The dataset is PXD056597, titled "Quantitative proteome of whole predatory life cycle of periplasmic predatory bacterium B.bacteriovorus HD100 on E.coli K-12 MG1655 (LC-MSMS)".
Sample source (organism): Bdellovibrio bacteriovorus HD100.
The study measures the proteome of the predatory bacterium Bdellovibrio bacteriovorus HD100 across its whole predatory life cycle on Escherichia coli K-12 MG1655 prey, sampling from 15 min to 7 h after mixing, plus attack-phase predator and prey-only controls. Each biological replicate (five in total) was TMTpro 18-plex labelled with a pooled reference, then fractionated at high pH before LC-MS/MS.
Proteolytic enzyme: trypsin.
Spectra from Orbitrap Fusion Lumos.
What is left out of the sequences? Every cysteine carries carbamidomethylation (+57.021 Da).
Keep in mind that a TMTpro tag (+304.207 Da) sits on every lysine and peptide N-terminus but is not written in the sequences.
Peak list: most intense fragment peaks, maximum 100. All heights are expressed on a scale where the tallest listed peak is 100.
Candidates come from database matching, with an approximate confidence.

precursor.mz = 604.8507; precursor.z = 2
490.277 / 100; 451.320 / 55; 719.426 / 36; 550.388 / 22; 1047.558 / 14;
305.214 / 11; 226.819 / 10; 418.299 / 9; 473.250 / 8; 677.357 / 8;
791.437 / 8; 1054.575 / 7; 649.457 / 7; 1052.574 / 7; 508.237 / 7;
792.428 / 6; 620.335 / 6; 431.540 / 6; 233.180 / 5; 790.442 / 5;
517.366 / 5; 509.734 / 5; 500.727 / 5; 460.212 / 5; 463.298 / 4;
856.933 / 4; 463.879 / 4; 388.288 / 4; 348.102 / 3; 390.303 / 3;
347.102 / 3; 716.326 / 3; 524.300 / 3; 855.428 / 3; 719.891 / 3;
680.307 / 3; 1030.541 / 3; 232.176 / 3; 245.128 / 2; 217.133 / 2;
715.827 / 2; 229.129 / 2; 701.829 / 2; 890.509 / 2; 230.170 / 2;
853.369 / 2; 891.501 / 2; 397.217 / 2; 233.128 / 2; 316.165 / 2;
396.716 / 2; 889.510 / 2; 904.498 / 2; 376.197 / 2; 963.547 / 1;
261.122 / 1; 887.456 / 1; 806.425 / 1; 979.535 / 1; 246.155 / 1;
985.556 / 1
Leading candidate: LVSDPFAR (0.80)
Precursor neutral mass: 1207.687 Da
Peak assignments:
490.277 → y4
719.426 → b4
305.214 → cleaved tag
418.299 → b1
473.250 → y4-NH3
517.366 → b2
390.303 → a1
229.129 → y2-NH3
316.165 → int. PFA
376.197 → y3-NH3
963.547 → b6
246.155 → y2